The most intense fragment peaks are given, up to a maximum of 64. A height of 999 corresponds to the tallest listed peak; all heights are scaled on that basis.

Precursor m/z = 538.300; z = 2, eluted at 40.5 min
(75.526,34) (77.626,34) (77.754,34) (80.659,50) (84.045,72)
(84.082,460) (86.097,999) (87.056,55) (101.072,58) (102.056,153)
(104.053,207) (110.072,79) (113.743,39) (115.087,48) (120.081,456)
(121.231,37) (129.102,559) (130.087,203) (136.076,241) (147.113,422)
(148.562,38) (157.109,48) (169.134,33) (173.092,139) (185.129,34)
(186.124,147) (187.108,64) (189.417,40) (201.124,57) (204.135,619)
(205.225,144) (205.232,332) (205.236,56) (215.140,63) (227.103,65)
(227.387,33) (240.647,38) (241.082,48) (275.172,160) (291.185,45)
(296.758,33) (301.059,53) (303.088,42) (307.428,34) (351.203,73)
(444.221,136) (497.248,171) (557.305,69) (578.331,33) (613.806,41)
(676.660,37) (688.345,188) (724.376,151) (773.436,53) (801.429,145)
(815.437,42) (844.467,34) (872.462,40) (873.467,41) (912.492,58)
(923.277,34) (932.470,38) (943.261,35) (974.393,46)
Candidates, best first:
1. RATDIMLAGK | 99%
Modifications: none
Formula: C45H82N14O14S
Calculated monoisotopic mass: 1074.5856 Da
Cleavages seen: 6 of 9
Precursor neutral mass: 1074.585 Da
Residues whose order the peaks leave open: R1-D4
Fragment ions: immonium K-NH3 (84.082), immonium L/I (86.097), immonium M (104.053), y1-H2O (129.102), y1-NH3 (130.087), y1 (147.113), int. AT (173.092), int. LA (185.129), y2-H2O (186.124), y2-NH3 (187.108), y2 (204.135), y3 (275.172), b4 (444.221), b5 (557.305), b6 (688.345), a7 (773.436), b7 (801.429), a8 (844.467), b8 (872.462), b8 isotope (873.467)

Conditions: The sample was digested using trypsin. The peptides were measured on Q Exactive.